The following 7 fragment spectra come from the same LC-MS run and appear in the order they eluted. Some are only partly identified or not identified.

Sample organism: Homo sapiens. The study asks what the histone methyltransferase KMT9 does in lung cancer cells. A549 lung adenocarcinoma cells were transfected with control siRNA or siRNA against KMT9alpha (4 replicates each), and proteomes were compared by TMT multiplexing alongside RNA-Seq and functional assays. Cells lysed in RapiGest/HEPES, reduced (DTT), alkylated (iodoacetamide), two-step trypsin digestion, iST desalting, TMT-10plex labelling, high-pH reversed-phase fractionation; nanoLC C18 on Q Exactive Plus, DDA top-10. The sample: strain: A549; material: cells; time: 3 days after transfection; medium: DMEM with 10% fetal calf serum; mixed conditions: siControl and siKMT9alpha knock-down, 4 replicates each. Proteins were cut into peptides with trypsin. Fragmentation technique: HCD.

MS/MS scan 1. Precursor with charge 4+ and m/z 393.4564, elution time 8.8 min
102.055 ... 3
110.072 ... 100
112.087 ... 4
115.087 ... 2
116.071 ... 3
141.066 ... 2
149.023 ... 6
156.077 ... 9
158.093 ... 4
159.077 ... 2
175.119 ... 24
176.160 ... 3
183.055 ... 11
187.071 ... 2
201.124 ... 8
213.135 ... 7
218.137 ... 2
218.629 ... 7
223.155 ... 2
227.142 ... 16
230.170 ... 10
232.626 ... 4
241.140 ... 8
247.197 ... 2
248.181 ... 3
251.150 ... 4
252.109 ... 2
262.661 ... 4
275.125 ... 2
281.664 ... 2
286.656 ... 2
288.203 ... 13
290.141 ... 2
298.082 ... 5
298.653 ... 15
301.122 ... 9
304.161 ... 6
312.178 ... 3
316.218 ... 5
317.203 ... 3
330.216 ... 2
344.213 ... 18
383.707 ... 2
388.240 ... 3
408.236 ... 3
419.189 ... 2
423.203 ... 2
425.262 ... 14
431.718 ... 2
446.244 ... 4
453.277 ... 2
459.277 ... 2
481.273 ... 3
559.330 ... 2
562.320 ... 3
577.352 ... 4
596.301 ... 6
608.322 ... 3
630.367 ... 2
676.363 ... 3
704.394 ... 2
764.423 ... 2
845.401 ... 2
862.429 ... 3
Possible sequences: {"(tmt)-NHDLGENHHLR": "99%"}
Fragment matches:
102.055 ... 3 "immonium E"
110.072 ... 100 "immonium H"
112.087 ... 4 "immonium R-NH3"
115.087 ... 2 "unknown"
116.071 ... 3 "unknown"
141.066 ... 2 "unknown"
149.023 ... 6 "unknown"
156.077 ... 9 "unknown"
158.093 ... 4 "y1-NH3"
159.077 ... 2 "int. GE-CO"
175.119 ... 24 "y1"
176.160 ... 3 "unknown"
183.055 ... 11 "unknown"
187.071 ... 2 "int. GE"
201.124 ... 8 "unknown"
213.135 ... 7 "y3²⁺"
218.137 ... 2 "unknown"
218.629 ... 7 "unknown"
223.155 ... 2 "int. HL-CO"
227.142 ... 16 "unknown"
230.170 ... 10 "whole tag"
232.626 ... 4 "b2-NH3²⁺"
241.140 ... 8 "b2²⁺"
247.197 ... 2 "unknown"
248.181 ... 3 "unknown"
251.150 ... 4 "int. HL"
252.109 ... 2 "int. NH"
262.661 ... 4 "unknown"
275.125 ... 2 "int. HH"
281.664 ... 2 "y4²⁺"
286.656 ... 2 "unknown"
288.203 ... 13 "y2"
290.141 ... 2 "b3-NH3²⁺"
298.082 ... 5 "unknown"
298.653 ... 15 "b3²⁺"
301.122 ... 9 "unknown"
304.161 ... 6 "unknown"
312.178 ... 3 "unknown"
316.218 ... 5 "a1"
317.203 ... 3 "unknown"
330.216 ... 2 "unknown"
344.213 ... 18 "b1"
383.707 ... 2 "b5²⁺"
388.240 ... 3 "unknown"
408.236 ... 3 "y3-NH3"
419.189 ... 2 "unknown"
423.203 ... 2 "y7-NH3²⁺"
425.262 ... 14 "y3"
431.718 ... 2 "y7²⁺"
446.244 ... 4 "unknown"
453.277 ... 2 "a2"
459.277 ... 2 "unknown"
481.273 ... 3 "b2"
559.330 ... 2 "unknown"
562.320 ... 3 "y4"
577.352 ... 4 "unknown"
596.301 ... 6 "b3"
608.322 ... 3 "unknown"
630.367 ... 2 "unknown"
676.363 ... 3 "y5"
704.394 ... 2 "unknown"
764.423 ... 2 "unknown"
845.401 ... 2 "y7-NH3"
862.429 ... 3 "y7"

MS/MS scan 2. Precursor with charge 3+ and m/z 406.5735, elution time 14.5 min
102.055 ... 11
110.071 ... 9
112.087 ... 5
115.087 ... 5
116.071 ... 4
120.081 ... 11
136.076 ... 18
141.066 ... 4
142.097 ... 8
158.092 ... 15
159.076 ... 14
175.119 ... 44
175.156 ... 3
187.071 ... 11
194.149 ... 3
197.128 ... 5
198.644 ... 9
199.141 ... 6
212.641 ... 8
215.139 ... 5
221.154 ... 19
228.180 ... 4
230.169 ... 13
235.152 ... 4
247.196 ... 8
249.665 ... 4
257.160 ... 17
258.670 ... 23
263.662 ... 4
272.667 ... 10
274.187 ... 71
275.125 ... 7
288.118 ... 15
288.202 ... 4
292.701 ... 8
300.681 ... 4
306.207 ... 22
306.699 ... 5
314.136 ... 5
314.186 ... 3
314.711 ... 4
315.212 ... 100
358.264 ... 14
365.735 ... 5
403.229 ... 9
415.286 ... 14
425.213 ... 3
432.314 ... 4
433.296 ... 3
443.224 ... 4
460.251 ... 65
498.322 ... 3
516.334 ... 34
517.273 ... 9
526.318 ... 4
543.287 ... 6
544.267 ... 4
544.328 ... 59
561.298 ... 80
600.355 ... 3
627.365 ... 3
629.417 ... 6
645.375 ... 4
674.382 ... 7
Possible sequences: {"K(tmt)GEITGEVR": "60%", "K(tmt)GELTGEVR": "25%", "(tmt)-KGEITGEVR": "15%"}
Fragment matches for the first candidate:
102.055 ... 11 "immonium E"
110.071 ... 9 "unknown"
112.087 ... 5 "immonium R-NH3"
115.087 ... 5 "unknown"
116.071 ... 4 "unknown"
120.081 ... 11 "unknown"
136.076 ... 18 "unknown"
141.066 ... 4 "int. TG-H2O"
142.097 ... 8 "unknown"
158.092 ... 15 "y1-NH3"
159.076 ... 14 "int. TG"
175.119 ... 44 "y1"
175.156 ... 3 "unknown"
187.071 ... 11 "int. GE"
194.149 ... 3 "unknown"
197.128 ... 5 "int. IT-H2O"
198.644 ... 9 "unknown"
199.141 ... 6 "b2-H2O²⁺"
212.641 ... 8 "unknown"
215.139 ... 5 "int. IT"
221.154 ... 19 "unknown"
228.180 ... 4 "unknown"
230.169 ... 13 "whole tag"
235.152 ... 4 "unknown"
247.196 ... 8 "unknown"
249.665 ... 4 "unknown"
257.160 ... 17 "y2-NH3"
258.670 ... 23 "unknown"
263.662 ... 4 "b3-H2O²⁺"
272.667 ... 10 "b3²⁺"
274.187 ... 71 "y2"
275.125 ... 7 "unknown"
288.118 ... 15 "int. TGE"
288.202 ... 4 "unknown"
292.701 ... 8 "unknown"
300.681 ... 4 "unknown"
306.207 ... 22 "unknown"
306.699 ... 5 "unknown"
314.136 ... 5 "unknown"
314.186 ... 3 "unknown"
314.711 ... 4 "unknown"
315.212 ... 100 "unknown"
358.264 ... 14 "unknown"
365.735 ... 5 "unknown"
403.229 ... 9 "y3"
415.286 ... 14 "b2"
425.213 ... 3 "unknown"
432.314 ... 4 "unknown"
433.296 ... 3 "unknown"
443.224 ... 4 "y4-NH3"
460.251 ... 65 "y4"
498.322 ... 3 "unknown"
516.334 ... 34 "a3"
517.273 ... 9 "unknown"
526.318 ... 4 "b3-H2O"
543.287 ... 6 "y5-H2O"
544.267 ... 4 "y5-NH3"
544.328 ... 59 "b3"
561.298 ... 80 "y5"
600.355 ... 3 "unknown"
627.365 ... 3 "unknown"
629.417 ... 6 "unknown"
645.375 ... 4 "unknown"
674.382 ... 7 "y6"

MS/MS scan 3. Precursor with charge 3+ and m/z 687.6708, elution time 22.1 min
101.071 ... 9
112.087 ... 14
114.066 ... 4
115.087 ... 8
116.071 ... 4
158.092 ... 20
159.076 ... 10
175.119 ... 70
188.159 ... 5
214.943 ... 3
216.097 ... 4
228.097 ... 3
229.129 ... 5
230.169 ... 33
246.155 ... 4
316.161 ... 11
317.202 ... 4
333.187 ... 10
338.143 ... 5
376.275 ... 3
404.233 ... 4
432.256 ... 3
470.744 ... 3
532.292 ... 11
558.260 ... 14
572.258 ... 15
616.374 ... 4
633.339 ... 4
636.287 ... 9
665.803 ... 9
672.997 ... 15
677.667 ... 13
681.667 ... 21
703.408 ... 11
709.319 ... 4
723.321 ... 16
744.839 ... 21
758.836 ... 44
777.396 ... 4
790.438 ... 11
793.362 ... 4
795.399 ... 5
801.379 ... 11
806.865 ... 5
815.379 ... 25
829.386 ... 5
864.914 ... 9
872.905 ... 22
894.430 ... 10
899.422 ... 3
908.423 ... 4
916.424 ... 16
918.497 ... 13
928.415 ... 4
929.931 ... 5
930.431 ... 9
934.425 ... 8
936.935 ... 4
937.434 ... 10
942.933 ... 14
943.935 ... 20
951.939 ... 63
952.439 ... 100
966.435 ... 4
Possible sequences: {"(tmt)-SSQTSGTNEQSSAIVSAR + a sodium ion in place of a proton (+21.982 Da) (site open)": "90%"}
Fragment matches:
101.071 ... 9 "immonium Q"
112.087 ... 14 "immonium R-NH3"
114.066 ... 4 "unknown"
115.087 ... 8 "unknown"
116.071 ... 4 "unknown"
158.092 ... 20 "y1-NH3"
159.076 ... 10 "unknown"
175.119 ... 70 "y1"
188.159 ... 5 "unknown"
214.943 ... 3 "unknown"
216.097 ... 4 "unknown"
228.097 ... 3 "unknown"
229.129 ... 5 "y2-NH3"
230.169 ... 33 "whole tag"
246.155 ... 4 "y2"
316.161 ... 11 "y3-NH3"
317.202 ... 4 "b1"
333.187 ... 10 "y3"
338.143 ... 5 "unknown"
376.275 ... 3 "unknown"
404.233 ... 4 "b2"
432.256 ... 3 "y4"
470.744 ... 3 "unknown"
532.292 ... 11 "b3"
558.260 ... 14 "unknown"
572.258 ... 15 "unknown"
616.374 ... 4 "y6"
633.339 ... 4 "b4"
636.287 ... 9 "unknown"
665.803 ... 9 "unknown"
672.997 ... 15 "unknown"
677.667 ... 13 "unknown"
681.667 ... 21 "precursor-H2O³⁺"
703.408 ... 11 "y7"
709.319 ... 4 "unknown"
723.321 ... 16 "unknown"
744.839 ... 21 "unknown"
758.836 ... 44 "unknown"
777.396 ... 4 "b6"
790.438 ... 11 "y8"
793.362 ... 4 "unknown"
795.399 ... 5 "unknown"
801.379 ... 11 "unknown"
806.865 ... 5 "unknown"
815.379 ... 25 "unknown"
829.386 ... 5 "y16²⁺"
864.914 ... 9 "unknown"
872.905 ... 22 "y17²⁺"
894.430 ... 10 "unknown"
899.422 ... 3 "unknown"
908.423 ... 4 "unknown"
916.424 ... 16 "unknown"
918.497 ... 13 "y9"
928.415 ... 4 "unknown"
929.931 ... 5 "unknown"
930.431 ... 9 "unknown"
934.425 ... 8 "unknown"
936.935 ... 4 "unknown"
937.434 ... 10 "unknown"
942.933 ... 14 "unknown"
943.935 ... 20 "unknown"
951.939 ... 63 "unknown"
952.439 ... 100 "unknown"
966.435 ... 4 "unknown"

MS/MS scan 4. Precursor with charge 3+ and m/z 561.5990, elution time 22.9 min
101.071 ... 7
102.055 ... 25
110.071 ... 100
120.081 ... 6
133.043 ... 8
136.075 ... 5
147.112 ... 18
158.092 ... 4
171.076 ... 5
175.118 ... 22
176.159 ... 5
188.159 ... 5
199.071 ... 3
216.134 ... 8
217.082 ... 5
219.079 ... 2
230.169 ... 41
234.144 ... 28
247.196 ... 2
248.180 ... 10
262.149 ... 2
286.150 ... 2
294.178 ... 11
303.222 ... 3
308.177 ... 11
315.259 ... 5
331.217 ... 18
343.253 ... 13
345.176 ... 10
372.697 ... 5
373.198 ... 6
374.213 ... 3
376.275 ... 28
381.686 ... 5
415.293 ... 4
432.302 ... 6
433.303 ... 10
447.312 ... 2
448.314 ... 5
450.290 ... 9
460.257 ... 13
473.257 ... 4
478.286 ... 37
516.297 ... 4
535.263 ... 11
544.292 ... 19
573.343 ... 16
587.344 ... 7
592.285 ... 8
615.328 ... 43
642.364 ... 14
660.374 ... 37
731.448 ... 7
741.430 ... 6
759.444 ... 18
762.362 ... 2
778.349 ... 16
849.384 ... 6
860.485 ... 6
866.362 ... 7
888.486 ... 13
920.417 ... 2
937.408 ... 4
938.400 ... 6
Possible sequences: {"(tmt)-EGGAAM(ox)AAGESMAQR with an M+1 precursor": "99%"}
Fragment matches:
101.071 ... 7 "immonium Q"
102.055 ... 25 "immonium E"
110.071 ... 100 "unknown"
120.081 ... 6 "unknown"
133.043 ... 8 "unknown"
136.075 ... 5 "unknown"
147.112 ... 18 "unknown"
158.092 ... 4 "y1-NH3"
171.076 ... 5 "unknown"
175.118 ... 22 "y1"
176.159 ... 5 "unknown"
188.159 ... 5 "unknown"
199.071 ... 3 "unknown"
216.134 ... 8 "unknown"
217.082 ... 5 "unknown"
219.079 ... 2 "unknown"
230.169 ... 41 "whole tag"
234.144 ... 28 "unknown"
247.196 ... 2 "unknown"
248.180 ... 10 "unknown"
262.149 ... 2 "unknown"
286.150 ... 2 "y2-NH3"
294.178 ... 11 "unknown"
303.222 ... 3 "unknown"
308.177 ... 11 "unknown"
315.259 ... 5 "unknown"
331.217 ... 18 "a1"
343.253 ... 13 "unknown"
345.176 ... 10 "unknown"
372.697 ... 5 "unknown"
373.198 ... 6 "unknown"
374.213 ... 3 "y3"
376.275 ... 28 "unknown"
381.686 ... 5 "unknown"
415.293 ... 4 "unknown"
432.302 ... 6 "unknown"
433.303 ... 10 "unknown"
447.312 ... 2 "unknown"
448.314 ... 5 "unknown"
450.290 ... 9 "unknown"
460.257 ... 13 "unknown"
473.257 ... 4 "b3"
478.286 ... 37 "unknown"
516.297 ... 4 "a4"
535.263 ... 11 "unknown"
544.292 ... 19 "b4"
573.343 ... 16 "unknown"
587.344 ... 7 "unknown"
592.285 ... 8 "y5"
615.328 ... 43 "b5"
642.364 ... 14 "unknown"
660.374 ... 37 "unknown"
731.448 ... 7 "unknown"
741.430 ... 6 "unknown"
759.444 ... 18 "unknown"
762.362 ... 2 "b6"
778.349 ... 16 "y7"
849.384 ... 6 "y8"
860.485 ... 6 "unknown"
866.362 ... 7 "unknown"
888.486 ... 13 "unknown"
920.417 ... 2 "y9"
937.408 ... 4 "unknown"
938.400 ... 6 "unknown"

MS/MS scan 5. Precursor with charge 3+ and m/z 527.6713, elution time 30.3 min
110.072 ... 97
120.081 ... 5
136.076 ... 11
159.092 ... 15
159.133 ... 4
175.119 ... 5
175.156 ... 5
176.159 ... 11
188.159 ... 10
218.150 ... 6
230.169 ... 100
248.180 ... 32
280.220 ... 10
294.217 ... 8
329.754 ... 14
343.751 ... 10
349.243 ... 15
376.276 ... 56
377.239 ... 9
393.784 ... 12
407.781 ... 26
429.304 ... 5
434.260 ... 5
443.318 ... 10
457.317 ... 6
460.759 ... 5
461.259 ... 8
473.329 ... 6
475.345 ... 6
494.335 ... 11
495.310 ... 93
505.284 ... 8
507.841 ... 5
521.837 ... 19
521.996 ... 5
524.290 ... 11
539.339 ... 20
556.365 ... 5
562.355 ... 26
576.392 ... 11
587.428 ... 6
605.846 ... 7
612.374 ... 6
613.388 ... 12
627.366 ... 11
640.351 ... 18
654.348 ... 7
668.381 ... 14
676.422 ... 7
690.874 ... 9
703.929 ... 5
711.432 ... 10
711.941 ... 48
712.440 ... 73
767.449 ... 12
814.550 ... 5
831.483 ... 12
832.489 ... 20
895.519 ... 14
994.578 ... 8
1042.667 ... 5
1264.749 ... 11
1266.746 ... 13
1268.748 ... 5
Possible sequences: {"(tmt)-K(tmt)VQVEYK(tmt)": "99%"}
Fragment matches:
110.072 ... 97 "unknown"
120.081 ... 5 "unknown"
136.076 ... 11 "immonium Y"
159.092 ... 15 "unknown"
159.133 ... 4 "unknown"
175.119 ... 5 "unknown"
175.156 ... 5 "unknown"
176.159 ... 11 "unknown"
188.159 ... 10 "unknown"
218.150 ... 6 "unknown"
230.169 ... 100 "whole tag"
248.180 ... 32 "unknown"
280.220 ... 10 "unknown"
294.217 ... 8 "b1²⁺"
329.754 ... 14 "unknown"
343.751 ... 10 "b2²⁺"
349.243 ... 15 "unknown"
376.276 ... 56 "y1"
377.239 ... 9 "unknown"
393.784 ... 12 "unknown"
407.781 ... 26 "b3²⁺"
429.304 ... 5 "unknown"
434.260 ... 5 "unknown"
443.318 ... 10 "unknown"
457.317 ... 6 "b4²⁺"
460.759 ... 5 "unknown"
461.259 ... 8 "unknown"
473.329 ... 6 "unknown"
475.345 ... 6 "unknown"
494.335 ... 11 "unknown"
495.310 ... 93 "unknown"
505.284 ... 8 "unknown"
507.841 ... 5 "unknown"
521.837 ... 19 "b5²⁺"
521.996 ... 5 "precursor-NH3³⁺"
524.290 ... 11 "unknown"
539.339 ... 20 "y2"
556.365 ... 5 "unknown"
562.355 ... 26 "unknown"
576.392 ... 11 "unknown"
587.428 ... 6 "b1"
605.846 ... 7 "unknown"
612.374 ... 6 "unknown"
613.388 ... 12 "unknown"
627.366 ... 11 "unknown"
640.351 ... 18 "unknown"
654.348 ... 7 "unknown"
668.381 ... 14 "y3"
676.422 ... 7 "unknown"
690.874 ... 9 "unknown"
703.929 ... 5 "unknown"
711.432 ... 10 "unknown"
711.941 ... 48 "unknown"
712.440 ... 73 "unknown"
767.449 ... 12 "y4"
814.550 ... 5 "b3"
831.483 ... 12 "unknown"
832.489 ... 20 "unknown"
895.519 ... 14 "unknown"
994.578 ... 8 "y6"
1042.667 ... 5 "b5"
1264.749 ... 11 "unknown"
1266.746 ... 13 "unknown"
1268.748 ... 5 "unknown"

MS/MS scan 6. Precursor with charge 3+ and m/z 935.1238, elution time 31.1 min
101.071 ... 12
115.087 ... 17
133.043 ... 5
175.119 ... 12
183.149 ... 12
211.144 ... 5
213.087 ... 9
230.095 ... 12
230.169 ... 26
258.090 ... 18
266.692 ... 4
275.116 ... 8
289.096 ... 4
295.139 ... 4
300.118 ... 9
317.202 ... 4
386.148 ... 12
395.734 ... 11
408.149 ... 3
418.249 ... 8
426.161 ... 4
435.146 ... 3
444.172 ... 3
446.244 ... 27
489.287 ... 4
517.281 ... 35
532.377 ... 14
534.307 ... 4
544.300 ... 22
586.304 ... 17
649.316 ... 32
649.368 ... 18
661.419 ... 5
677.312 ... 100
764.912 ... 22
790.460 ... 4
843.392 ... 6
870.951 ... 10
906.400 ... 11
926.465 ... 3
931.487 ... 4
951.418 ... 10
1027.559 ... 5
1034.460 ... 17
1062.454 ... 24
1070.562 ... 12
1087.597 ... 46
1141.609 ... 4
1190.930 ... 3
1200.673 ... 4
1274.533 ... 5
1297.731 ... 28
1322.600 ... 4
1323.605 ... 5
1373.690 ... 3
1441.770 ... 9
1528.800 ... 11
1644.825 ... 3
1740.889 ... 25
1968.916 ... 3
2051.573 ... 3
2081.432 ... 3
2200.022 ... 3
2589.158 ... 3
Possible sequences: {"(tmt)-SEAC(cam)PC(cam)QPDSGSPLPAEEEK(tmt)R with an M+1 precursor": "99%"}
Fragment matches:
101.071 ... 12 "immonium Q"
115.087 ... 17 "unknown"
133.043 ... 5 "immonium C(cam)"
175.119 ... 12 "y1"
183.149 ... 12 "int. PL-CO"
211.144 ... 5 "int. PL"
213.087 ... 9 "int. PD"
230.095 ... 12 "int. C(cam)P-CO"
230.169 ... 26 "whole tag"
258.090 ... 18 "int. C(cam)P"
266.692 ... 4 "y2²⁺"
275.116 ... 8 "unknown"
289.096 ... 4 "int. C(cam)Q"
295.139 ... 4 "unknown"
300.118 ... 9 "int. PDS"
317.202 ... 4 "b1"
386.148 ... 12 "int. PC(cam)Q"
395.734 ... 11 "y4²⁺"
408.149 ... 3 "unknown"
418.249 ... 8 "a2"
426.161 ... 4 "unknown"
435.146 ... 3 "unknown"
444.172 ... 3 "int. PDSGS"
446.244 ... 27 "b2"
489.287 ... 4 "a3"
517.281 ... 35 "b3"
532.377 ... 14 "y2"
534.307 ... 4 "unknown"
544.300 ... 22 "y7²⁺"
586.304 ... 17 "unknown"
649.316 ... 32 "a4"
649.368 ... 18 "y9²⁺"
661.419 ... 5 "y3"
677.312 ... 100 "b4"
764.912 ... 22 "y12²⁺"
790.460 ... 4 "y4"
843.392 ... 6 "unknown"
870.951 ... 10 "y14²⁺"
906.400 ... 11 "unknown"
926.465 ... 3 "y15-NH3²⁺"
931.487 ... 4 "unknown"
951.418 ... 10 "unknown"
1027.559 ... 5 "unknown"
1034.460 ... 17 "a7"
1062.454 ... 24 "b7"
1070.562 ... 12 "y7-NH3"
1087.597 ... 46 "y7"
1141.609 ... 4 "unknown"
1190.930 ... 3 "unknown"
1200.673 ... 4 "y8"
1274.533 ... 5 "b9"
1297.731 ... 28 "y9"
1322.600 ... 4 "unknown"
1323.605 ... 5 "unknown"
1373.690 ... 3 "unknown"
1441.770 ... 9 "unknown"
1528.800 ... 11 "unknown"
1644.825 ... 3 "unknown"
1740.889 ... 25 "y14"
1968.916 ... 3 "unknown"
2051.573 ... 3 "unknown"
2081.432 ... 3 "unknown"
2200.022 ... 3 "unknown"
2589.158 ... 3 "unknown"

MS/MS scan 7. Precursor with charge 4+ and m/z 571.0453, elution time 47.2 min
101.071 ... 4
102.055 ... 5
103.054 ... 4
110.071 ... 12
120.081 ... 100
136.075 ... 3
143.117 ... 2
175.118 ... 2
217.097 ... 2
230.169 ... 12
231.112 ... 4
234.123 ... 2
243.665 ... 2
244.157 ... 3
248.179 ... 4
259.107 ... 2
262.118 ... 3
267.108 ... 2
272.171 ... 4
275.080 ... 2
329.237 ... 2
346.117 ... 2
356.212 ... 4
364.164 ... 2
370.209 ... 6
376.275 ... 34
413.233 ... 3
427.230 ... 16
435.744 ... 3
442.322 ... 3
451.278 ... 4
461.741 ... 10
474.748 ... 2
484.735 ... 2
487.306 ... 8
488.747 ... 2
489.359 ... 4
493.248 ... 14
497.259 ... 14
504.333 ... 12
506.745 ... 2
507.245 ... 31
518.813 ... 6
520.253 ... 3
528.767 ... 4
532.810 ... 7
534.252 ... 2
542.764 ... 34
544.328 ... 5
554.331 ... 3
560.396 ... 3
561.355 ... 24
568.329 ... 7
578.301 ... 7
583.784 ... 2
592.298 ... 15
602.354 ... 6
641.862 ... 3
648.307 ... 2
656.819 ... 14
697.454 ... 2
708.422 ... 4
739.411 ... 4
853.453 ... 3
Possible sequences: {"(tmt)-VLC(cam)HNC(cam)AVEFNFGQK(tmt)": "99%"}
Fragment matches:
101.071 ... 4 "immonium Q"
102.055 ... 5 "immonium E"
103.054 ... 4 "unknown"
110.071 ... 12 "immonium H"
120.081 ... 100 "immonium F"
136.075 ... 3 "unknown"
143.117 ... 2 "unknown"
175.118 ... 2 "unknown"
217.097 ... 2 "unknown"
230.169 ... 12 "whole tag"
231.112 ... 4 "unknown"
234.123 ... 2 "int. FN-CO"
243.665 ... 2 "unknown"
244.157 ... 3 "y2-NH3²⁺"
248.179 ... 4 "unknown"
259.107 ... 2 "unknown"
262.118 ... 3 "int. FN"
267.108 ... 2 "unknown"
272.171 ... 4 "unknown"
275.080 ... 2 "int. NC(cam)"
329.237 ... 2 "b1"
346.117 ... 2 "int. NC(cam)A"
356.212 ... 4 "unknown"
364.164 ... 2 "unknown"
370.209 ... 6 "b4²⁺"
376.275 ... 34 "y1"
413.233 ... 3 "unknown"
427.230 ... 16 "b5²⁺"
435.744 ... 3 "unknown"
442.322 ... 3 "b2"
451.278 ... 4 "unknown"
461.741 ... 10 "unknown"
474.748 ... 2 "unknown"
484.735 ... 2 "unknown"
487.306 ... 8 "y2-NH3"
488.747 ... 2 "unknown"
489.359 ... 4 "unknown"
493.248 ... 14 "unknown"
497.259 ... 14 "unknown"
504.333 ... 12 "y2"
506.745 ... 2 "unknown"
507.245 ... 31 "b6²⁺"
518.813 ... 6 "unknown"
520.253 ... 3 "unknown"
528.767 ... 4 "unknown"
532.810 ... 7 "unknown"
534.252 ... 2 "b7-NH3²⁺"
542.764 ... 34 "b7²⁺"
544.328 ... 5 "y3-NH3"
554.331 ... 3 "unknown"
560.396 ... 3 "unknown"
561.355 ... 24 "y3"
568.329 ... 7 "unknown"
578.301 ... 7 "unknown"
583.784 ... 2 "b8-NH3²⁺"
592.298 ... 15 "b8²⁺"
602.354 ... 6 "b3"
641.862 ... 3 "unknown"
648.307 ... 2 "b9-NH3²⁺"
656.819 ... 14 "b9²⁺"
697.454 ... 2 "unknown"
708.422 ... 4 "y4"
739.411 ... 4 "b4"
853.453 ... 3 "b5"